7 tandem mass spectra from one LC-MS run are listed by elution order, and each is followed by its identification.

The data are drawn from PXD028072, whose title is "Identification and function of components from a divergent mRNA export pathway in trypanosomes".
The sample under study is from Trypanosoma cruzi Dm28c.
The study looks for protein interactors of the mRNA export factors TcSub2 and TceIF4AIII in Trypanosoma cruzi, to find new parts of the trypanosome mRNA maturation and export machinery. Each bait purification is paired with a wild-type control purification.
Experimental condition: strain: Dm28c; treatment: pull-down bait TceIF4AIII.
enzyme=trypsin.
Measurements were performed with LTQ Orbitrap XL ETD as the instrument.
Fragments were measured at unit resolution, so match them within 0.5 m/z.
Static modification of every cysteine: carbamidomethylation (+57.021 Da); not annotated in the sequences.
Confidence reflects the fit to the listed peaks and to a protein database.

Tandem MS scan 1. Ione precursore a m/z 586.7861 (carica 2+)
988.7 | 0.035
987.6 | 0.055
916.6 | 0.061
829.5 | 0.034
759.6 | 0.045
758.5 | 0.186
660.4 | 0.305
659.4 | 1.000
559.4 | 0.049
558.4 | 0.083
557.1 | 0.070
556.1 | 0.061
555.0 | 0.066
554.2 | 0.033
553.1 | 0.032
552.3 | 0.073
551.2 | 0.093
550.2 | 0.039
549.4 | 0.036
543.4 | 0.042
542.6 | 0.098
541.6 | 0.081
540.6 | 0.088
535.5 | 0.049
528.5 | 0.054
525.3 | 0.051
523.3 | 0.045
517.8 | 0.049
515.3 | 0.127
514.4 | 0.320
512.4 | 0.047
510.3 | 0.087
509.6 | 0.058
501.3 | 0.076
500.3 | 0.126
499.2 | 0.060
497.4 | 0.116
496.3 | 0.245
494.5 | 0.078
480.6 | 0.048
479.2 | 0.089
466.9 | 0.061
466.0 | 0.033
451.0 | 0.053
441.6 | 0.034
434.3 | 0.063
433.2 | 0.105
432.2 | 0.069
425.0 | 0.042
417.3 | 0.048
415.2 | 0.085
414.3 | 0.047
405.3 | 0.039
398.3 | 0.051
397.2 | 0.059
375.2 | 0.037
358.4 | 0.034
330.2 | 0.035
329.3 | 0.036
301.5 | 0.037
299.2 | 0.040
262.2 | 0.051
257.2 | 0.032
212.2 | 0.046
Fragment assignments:
b3 257.2
y2 262.2
b5 415.2
y4-NH3 417.3
y4 434.3
b6-H2O 496.3
b6 514.4
b6 isotope 515.3
y11^2+ 558.4
y6 659.4
y6 isotope 660.4
y7 758.5
y7 isotope 759.6
y8 829.5
y9 916.6
y10 987.6
y10 isotope 988.7
Possible identities:
* GQASAVPQGDSR (confidence 0.99)
Modified residues: none | Mass error: -0.4 ppm | Matched intensity: 50% | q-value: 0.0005 | Order not shown by the fragments: P7-Q8, G9-D10, S11-R12

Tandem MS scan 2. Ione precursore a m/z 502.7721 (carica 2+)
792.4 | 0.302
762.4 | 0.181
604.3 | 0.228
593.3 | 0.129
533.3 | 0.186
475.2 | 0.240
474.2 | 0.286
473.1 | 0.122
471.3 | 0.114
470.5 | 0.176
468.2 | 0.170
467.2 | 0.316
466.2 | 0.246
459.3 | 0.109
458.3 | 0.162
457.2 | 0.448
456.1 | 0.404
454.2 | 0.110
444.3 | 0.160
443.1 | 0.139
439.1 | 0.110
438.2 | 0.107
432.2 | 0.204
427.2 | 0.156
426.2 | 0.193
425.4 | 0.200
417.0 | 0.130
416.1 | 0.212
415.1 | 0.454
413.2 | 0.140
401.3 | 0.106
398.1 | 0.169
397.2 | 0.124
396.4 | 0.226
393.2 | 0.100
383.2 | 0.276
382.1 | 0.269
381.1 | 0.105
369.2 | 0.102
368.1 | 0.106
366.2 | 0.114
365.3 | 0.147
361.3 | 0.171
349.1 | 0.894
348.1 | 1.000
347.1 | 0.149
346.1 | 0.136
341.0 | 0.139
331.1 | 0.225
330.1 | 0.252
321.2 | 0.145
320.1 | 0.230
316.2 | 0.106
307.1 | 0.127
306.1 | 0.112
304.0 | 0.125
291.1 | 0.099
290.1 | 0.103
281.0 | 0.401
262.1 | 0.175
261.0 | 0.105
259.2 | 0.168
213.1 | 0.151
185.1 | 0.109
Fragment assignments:
y2 262.1
b3 330.1
y3 361.3
b4-H2O 383.2
b4 401.3
y4 432.2
y9^2+ 438.2
b5-H2O 454.2
y5 533.3
y6 604.3
y8 762.4
Possible identities:
* EISAATAVSR (confidence 0.99)
Modified residues: none | Mass error: -0.2 ppm | Matched intensity: 15% | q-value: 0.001 | From protein: Lysophospholipase (TCDM_07218, V5AV05) | Location: 126-135 | Taxon: Trypanosoma cruzi | Order not shown by the fragments: S9-R10

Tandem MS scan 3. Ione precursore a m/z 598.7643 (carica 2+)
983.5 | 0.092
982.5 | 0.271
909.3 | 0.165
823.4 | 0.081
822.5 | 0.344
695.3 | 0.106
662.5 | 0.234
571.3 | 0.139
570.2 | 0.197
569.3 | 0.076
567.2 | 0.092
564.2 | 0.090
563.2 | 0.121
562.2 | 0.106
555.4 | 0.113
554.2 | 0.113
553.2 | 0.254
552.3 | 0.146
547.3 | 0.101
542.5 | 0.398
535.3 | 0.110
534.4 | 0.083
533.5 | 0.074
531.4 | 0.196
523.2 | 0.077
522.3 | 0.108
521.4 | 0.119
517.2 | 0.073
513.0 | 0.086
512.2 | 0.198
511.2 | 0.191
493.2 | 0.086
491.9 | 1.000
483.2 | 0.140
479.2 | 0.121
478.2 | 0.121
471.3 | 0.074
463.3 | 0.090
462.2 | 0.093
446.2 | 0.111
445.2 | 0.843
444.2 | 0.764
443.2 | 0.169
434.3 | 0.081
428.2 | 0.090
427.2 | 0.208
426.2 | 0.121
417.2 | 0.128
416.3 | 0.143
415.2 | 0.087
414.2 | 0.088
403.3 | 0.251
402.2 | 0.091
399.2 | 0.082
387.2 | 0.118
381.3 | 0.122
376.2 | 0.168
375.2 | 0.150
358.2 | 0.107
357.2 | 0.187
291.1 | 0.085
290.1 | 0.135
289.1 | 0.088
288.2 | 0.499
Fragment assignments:
y2 288.2
b3-H2O 357.2
b3 375.2
y3 403.3
y7^2+ 491.9
b4-H2O 517.2
y4 531.4
y8-H2O^2+ 533.5
b4 535.3
y8^2+ 542.5
y5 662.5
y6 822.5
y6 isotope 823.4
b7 909.3
y7 982.5
y7 isotope 983.5
Possible identities:
* LTCCMQDIR (confidence 0.99)
Modified residues: only the fixed ones | Mass error: -0.6 ppm | Matched intensity: 37% | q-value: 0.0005 | From protein: Uncharacterized protein (TCDM_02643, V5BQQ6) | Location: 263-271 | Taxon: Trypanosoma cruzi | Order not shown by the fragments: I8-R9

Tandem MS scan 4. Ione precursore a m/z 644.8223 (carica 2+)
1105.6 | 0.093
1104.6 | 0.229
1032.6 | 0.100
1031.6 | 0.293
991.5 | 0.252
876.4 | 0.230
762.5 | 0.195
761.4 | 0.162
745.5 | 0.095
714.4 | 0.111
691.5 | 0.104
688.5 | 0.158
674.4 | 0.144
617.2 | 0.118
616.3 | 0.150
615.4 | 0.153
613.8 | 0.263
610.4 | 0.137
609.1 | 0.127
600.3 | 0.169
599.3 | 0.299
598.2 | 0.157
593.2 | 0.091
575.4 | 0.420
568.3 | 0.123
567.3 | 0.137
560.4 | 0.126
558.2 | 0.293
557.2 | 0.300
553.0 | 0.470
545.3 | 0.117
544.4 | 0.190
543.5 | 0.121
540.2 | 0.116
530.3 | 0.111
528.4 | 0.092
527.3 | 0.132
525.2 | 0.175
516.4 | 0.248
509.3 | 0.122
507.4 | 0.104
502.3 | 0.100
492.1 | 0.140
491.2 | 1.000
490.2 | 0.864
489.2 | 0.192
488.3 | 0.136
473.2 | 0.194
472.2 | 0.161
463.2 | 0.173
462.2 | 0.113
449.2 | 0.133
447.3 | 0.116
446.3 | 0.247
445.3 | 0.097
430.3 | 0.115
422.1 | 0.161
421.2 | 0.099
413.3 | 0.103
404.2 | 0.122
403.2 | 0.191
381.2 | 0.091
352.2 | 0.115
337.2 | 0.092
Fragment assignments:
b4 413.3
y4 446.3
y10^2+ 553.0
y5 575.4
b6 615.4
y6 674.4
b7 714.4
y7 761.4
y8 876.4
y9 991.5
y10 1104.6
y10 isotope 1105.6
Possible identities:
* LALDDSVEGNQK (confidence 0.99)
Modified residues: none | Mass error: -0.5 ppm | Matched intensity: 22% | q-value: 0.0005 | Order not shown by the fragments: L1-A2, G9-K12

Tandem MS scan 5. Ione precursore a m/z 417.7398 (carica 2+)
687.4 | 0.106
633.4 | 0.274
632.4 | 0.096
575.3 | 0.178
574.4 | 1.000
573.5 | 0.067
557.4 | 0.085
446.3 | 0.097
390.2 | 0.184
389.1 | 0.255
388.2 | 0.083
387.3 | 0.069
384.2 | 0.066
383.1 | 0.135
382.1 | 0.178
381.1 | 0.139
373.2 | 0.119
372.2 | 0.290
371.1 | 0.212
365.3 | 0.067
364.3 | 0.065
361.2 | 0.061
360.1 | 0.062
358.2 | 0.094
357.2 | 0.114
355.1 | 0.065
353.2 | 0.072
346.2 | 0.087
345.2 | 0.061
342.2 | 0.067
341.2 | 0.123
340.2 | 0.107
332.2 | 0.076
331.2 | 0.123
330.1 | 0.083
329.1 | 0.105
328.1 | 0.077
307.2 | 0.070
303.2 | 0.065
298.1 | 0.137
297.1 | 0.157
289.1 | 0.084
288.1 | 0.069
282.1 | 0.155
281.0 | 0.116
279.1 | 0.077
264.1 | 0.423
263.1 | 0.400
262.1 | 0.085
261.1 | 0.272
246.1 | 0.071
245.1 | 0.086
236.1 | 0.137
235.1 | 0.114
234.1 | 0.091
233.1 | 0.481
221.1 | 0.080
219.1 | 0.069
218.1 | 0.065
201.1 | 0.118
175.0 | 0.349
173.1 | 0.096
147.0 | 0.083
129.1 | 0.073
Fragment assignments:
y1-H2O 129.1
y1 147.0
a2 233.1
b2 261.1
y3 331.2
b3-H2O 371.1
b3-NH3 372.2
b3 389.1
y4 446.3
y5 574.4
y6 687.4
Possible identities:
* FLQDALK (confidence 0.98)
Modified residues: none | Mass error: +0.4 ppm | Matched intensity: 33% | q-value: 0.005 | From protein: Present in the outer mitochondrial membrane proteome 22 (TCDM_08533, V5BC36) | Location: 320-326 | Taxon: Trypanosoma cruzi | Order not shown by the fragments: A5-L6

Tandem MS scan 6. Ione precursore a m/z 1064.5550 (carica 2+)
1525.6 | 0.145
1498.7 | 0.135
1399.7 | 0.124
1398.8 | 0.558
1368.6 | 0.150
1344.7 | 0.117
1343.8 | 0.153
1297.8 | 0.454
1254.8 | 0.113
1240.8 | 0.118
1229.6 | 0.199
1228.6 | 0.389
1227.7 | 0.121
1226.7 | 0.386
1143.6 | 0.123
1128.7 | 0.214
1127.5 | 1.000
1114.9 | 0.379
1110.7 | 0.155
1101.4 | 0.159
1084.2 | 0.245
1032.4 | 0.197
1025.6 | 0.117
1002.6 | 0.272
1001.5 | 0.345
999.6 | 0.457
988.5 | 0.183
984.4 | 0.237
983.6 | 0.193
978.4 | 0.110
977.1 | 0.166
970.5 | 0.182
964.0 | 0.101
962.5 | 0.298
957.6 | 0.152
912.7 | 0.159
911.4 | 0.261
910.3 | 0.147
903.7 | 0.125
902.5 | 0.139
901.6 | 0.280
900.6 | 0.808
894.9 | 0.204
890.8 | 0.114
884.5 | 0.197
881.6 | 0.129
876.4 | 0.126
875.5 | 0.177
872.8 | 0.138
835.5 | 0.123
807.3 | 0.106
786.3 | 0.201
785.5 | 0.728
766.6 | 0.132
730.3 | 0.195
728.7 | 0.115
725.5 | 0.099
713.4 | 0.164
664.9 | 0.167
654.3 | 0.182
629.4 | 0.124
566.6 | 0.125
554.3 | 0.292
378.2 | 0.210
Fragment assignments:
b7-NH3 713.4
b7 730.3
y7 785.5
y7 isotope 786.3
b9-H2O 884.5
y8 900.6
y8 isotope 901.6
b9 902.5
b10-H2O 983.6
b10-NH3 984.4
y9 999.6
b10 1001.5
b10 isotope 1002.6
y10 1127.5
y10 isotope 1128.7
y11 1226.7
y11 isotope 1227.7
b12 1228.6
b12 isotope 1229.6
y12 1297.8
b13 1343.8
b13 isotope 1344.7
y13 1398.8
y13 isotope 1399.7
Possible identities:
* AVSQMNVTAVQVDPDVLVSR (confidence 0.90)
Modified residues: none | Mass error: -1.9 ppm | Matched intensity: 55% | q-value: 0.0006 | From protein: Uncharacterized protein (TCDM_04147, V5BRN5) | Location: 504-523 | Taxon: Trypanosoma cruzi | Order not shown by the fragments: A1-V7, P14-R20

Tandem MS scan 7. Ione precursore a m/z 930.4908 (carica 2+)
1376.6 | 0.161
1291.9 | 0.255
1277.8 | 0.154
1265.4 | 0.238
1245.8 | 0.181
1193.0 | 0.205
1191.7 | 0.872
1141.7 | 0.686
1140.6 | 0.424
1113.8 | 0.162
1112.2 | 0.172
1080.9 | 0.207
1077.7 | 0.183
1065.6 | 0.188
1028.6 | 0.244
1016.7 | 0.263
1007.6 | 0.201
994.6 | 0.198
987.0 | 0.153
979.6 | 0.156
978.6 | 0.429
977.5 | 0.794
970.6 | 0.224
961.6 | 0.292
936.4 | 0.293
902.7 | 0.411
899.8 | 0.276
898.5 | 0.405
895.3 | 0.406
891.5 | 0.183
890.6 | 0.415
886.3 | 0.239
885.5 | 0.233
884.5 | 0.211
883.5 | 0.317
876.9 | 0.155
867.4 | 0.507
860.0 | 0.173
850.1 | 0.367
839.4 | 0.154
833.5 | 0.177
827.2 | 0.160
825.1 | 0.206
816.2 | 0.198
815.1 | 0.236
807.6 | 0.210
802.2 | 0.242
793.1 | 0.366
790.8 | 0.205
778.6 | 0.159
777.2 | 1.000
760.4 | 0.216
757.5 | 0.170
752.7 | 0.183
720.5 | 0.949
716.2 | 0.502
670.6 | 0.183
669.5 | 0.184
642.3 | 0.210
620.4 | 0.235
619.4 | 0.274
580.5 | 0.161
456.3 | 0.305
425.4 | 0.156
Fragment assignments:
b4 456.3
y5 619.4
b6 669.5
y6 720.5
y7 833.5
b8 883.5
b8 isotope 884.5
y8 890.6
y8 isotope 891.5
b9 970.6
y9 977.5
y9 isotope 978.6
b11 1140.6
y11 1191.7
Possible identities:
* VNIENVDVSGITPDIFK (confidence 0.90)
Modified residues: none | Mass error: -0.3 ppm | Matched intensity: 31% | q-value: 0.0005 | Order not shown by the fragments: V1-E4, N5-V6, D7-V8, P13-K17